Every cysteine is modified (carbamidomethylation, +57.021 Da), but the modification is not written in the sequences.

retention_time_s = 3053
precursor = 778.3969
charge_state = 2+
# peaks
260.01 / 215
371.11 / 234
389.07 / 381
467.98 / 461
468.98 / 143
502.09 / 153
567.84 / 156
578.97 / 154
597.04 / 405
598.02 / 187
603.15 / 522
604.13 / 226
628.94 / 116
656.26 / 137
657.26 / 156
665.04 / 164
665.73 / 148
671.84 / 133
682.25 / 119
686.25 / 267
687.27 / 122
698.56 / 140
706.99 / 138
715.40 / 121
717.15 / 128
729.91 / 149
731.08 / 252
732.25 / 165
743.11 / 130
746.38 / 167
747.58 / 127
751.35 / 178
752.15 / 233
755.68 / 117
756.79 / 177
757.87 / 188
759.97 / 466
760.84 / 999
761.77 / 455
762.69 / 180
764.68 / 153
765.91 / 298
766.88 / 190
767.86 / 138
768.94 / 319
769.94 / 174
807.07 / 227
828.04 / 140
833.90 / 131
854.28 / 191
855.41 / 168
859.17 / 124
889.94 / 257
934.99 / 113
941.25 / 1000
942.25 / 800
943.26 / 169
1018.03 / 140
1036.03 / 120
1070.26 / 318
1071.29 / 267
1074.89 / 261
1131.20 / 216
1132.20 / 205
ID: EPSGDEPLQTIELK
Confidence: 99%
Mods: none; Formula: C67H110N16O26; Theoretical neutral mass: 1554.7777 Da; Mass error: +1.0 ppm; Backbone bonds with an ion: 7 of 13; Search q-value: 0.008; Order not fixed by the main ion series: E1-D5, P7-L8, L13-K14
Labelled peaks: 260.01 y2 | 371.11 b4 or y3-H2O | 389.07 y3 | 467.98 b5-H2O | 468.98 b5-H2O+i | 502.09 y4 | 597.04 b6-H2O | 598.02 b6-H2O+i | 603.15 y5 | 604.13 y5+i | 731.08 y6 | 768.94 prec-H2O^2 | 807.07 b8-H2O | 941.25 y8 | 1070.26 y9 | 1071.29 y9+i

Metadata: The digest was prepared with trypsin. Fragmentation by CID. MS2 resolution: low (0.5 m/z tolerance).